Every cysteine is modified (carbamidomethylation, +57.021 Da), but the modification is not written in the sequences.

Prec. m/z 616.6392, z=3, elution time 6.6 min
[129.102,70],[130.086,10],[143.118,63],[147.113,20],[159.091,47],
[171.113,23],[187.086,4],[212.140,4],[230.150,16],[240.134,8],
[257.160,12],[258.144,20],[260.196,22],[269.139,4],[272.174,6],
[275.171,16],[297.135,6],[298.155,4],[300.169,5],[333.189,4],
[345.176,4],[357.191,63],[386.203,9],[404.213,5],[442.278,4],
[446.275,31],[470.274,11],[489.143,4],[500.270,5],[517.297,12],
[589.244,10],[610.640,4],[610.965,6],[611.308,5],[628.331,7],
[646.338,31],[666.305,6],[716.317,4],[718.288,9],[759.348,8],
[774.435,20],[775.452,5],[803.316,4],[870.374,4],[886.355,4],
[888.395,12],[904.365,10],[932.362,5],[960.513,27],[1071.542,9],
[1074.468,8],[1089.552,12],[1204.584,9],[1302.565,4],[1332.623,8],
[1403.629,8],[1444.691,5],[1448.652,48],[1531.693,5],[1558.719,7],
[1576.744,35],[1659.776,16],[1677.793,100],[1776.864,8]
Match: AVTKDEDEWKELEQK
Certainty: near certain, 99%
Modified residues: none
Measured neutral mass: 1846.896 Da
Residues whose order the peaks leave open: none
Peak annotations:
y1 147.113
y2 275.171
y3 404.213
y4 517.297
y5 646.338
y6 774.435
y7 960.513
y8 1089.552
y9 1204.584
y11 1448.652
y12 1576.744
y13 1677.793
y14 1776.864
b2 171.113
b5²⁺ 258.144
b7 759.348
b8 888.395
b9 1074.468
b11²⁺ 666.305
b12 1444.691
y1-H2O 129.102
y1-NH3 130.086
y2-H2O 257.160
y3-H2O 386.203
y4-NH3 500.270
y5-H2O 628.331
y8-H2O 1071.542
y11-NH3²⁺ 716.317
y13-H2O 1659.776
a2 143.118
p-H2O³⁺ 610.640
p-NH3³⁺ 610.965
int TK-H2O 212.140
int TK 230.150
int TKD 345.176
int DEDE 489.143
W immonium 159.091

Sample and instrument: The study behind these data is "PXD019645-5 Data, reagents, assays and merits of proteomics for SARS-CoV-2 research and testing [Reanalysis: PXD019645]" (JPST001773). Protein cleavage by trypsin. Spectra from Orbitrap Fusion Lumos.